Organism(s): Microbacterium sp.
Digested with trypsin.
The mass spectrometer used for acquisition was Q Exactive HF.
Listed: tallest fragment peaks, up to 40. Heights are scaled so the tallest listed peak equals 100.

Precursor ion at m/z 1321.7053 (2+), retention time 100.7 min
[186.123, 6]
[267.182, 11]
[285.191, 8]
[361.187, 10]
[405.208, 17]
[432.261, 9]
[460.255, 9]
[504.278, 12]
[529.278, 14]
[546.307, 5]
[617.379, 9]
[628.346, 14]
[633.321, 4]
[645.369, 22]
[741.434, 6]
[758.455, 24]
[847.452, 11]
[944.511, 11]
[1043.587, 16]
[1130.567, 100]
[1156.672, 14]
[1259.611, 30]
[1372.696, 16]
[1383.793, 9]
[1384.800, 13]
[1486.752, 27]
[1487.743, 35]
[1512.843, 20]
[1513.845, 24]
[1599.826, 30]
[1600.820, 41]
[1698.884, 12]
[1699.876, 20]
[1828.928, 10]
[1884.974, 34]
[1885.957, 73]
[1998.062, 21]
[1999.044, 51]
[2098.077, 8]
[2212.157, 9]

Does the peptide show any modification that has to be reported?
Nope.

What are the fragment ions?
ion	m/z
b(2)	186.123
b(3)-H2O	267.182
b(3)	285.191
internal VFN	361.187
y(3)	405.208
b(4)	432.261
internal VFNV	460.255
y(4)	504.278
b(5)-NH3	529.278
b(5)	546.307
a(6)	617.379
b(6)-NH3	628.346
y(5)	633.321
b(6)	645.369
b(7)-NH3	741.434
b(7)	758.455
y(7)	847.452
b(9)	944.511
b(10)	1043.587
y(10)	1130.567
b(11)	1156.672
y(11)	1259.611
y(12)	1372.696
b(13)	1383.793
b(13) isotope	1384.800
y(13)	1486.752
y(13) isotope	1487.743
b(14)	1512.843
b(14) isotope	1513.845
y(14)	1599.826
y(14) isotope	1600.820
y(15)	1698.884
y(15) isotope	1699.876
y(17)	1884.974
y(18)	1998.062

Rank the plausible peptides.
{"GKVFNVIGEVLNLEPGETIEVTER": "99%"}